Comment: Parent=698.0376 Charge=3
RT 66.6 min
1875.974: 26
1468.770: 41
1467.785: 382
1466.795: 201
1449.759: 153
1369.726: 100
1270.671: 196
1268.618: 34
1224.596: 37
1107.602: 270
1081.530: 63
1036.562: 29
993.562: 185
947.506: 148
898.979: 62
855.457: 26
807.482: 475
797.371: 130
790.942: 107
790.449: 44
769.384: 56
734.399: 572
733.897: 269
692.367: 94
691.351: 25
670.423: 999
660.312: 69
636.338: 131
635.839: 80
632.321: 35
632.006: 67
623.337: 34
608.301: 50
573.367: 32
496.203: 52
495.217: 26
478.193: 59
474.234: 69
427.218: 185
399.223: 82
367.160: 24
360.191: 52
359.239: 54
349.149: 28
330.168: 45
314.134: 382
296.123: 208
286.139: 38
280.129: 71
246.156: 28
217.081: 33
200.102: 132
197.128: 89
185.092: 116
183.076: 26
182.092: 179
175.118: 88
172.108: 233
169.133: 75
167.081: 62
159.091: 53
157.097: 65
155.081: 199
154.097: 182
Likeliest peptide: QAPSELPVYNWHPTILAR
How sure: secure, 99%
Other possibilities: none found
Modified residues: none | Monoisotopic mass: 2091.0902 Da | Explained intensity: 71% | Backbone bonds with an ion: 12 of 17 | Protein match: Alkaline phosphatase (SMACR_01952, A0A8S8ZLL2) | Location: 404-421 | Observed mass: 2091.091 Da | Cleavage: one end was not made by the enzyme
Fragment assignments: y6 = 670.423, y7 = 807.482, internal PSE = 314.134, y9 = 1107.602, y12^2+ = 733.897, a2 = 172.108, internal PSE-H2O = 296.123, y12 = 1466.795, y10 = 1270.671, internal PSEL = 427.218, y8 = 993.562, b2-H2O = 182.092, y12-NH3 = 1449.759, b2 = 200.102, internal PVYNWH = 797.371, internal PS = 185.092, y11 = 1369.726, p-NH3^3+ = 692.367, internal PV = 197.128, y1 = 175.118, y10^2+ = 635.839, internal PV-CO = 169.133, b3-NH3 = 280.129, internal PVYN = 474.234, internal PVYNW = 660.312, internal PS-CO = 157.097, b10-H2O = 1081.530, internal PS-H2O = 167.081, y3 = 359.239, Imm-W = 159.091, internal PVY = 360.191, b5-NH3 = 496.203, b6-H2O = 608.301, internal SEL = 330.168, internal PSELPV = 623.337, internal SE = 217.081, y5 = 573.367, y2 = 246.156, y16-NH3 = 1875.974, b2-NH3 = 183.076, b5-H2O = 495.217, b4-NH3 = 367.160

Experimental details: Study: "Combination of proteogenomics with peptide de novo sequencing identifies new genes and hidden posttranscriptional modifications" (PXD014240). The sample under study is from Sordaria macrospora. Sample conditions: strain: R19027 (wild type); genotype: wild type; genome: PRJNA391581; material: mycelium; time: 7 days; medium: BMM liquid medium; method: trypsin digestion, pH 8. The peptides result from digestion with trypsin.